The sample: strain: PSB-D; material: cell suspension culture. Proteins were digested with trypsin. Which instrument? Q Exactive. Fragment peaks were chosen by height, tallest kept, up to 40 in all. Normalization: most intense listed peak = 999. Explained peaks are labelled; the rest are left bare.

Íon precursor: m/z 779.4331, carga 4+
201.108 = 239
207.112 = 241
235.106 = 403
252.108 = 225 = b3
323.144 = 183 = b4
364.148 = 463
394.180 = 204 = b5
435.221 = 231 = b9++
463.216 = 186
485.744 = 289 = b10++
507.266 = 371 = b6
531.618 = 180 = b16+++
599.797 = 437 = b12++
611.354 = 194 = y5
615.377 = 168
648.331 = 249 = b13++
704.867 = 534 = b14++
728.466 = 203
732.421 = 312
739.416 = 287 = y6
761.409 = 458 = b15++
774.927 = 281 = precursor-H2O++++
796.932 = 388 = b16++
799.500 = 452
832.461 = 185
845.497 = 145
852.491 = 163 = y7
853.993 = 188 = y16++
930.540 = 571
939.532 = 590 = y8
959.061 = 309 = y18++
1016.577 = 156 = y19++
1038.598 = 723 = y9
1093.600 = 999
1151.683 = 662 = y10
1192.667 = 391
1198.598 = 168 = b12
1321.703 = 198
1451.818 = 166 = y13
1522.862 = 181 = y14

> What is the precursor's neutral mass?
By the relation M = (m/z − 1.00728) × 4, M is 3113.703 Da.

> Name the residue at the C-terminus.
R = arginine.

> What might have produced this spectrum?
  GGHAALPQHTIDPILAASNVIVSLQHLVSR | 99%

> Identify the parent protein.
IAA-amino acid hydrolase ILR1-like 4 (ILL4, O04373), residues 226 to 255 (shared; other genes: 2).

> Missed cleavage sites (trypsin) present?
Zero missed sites.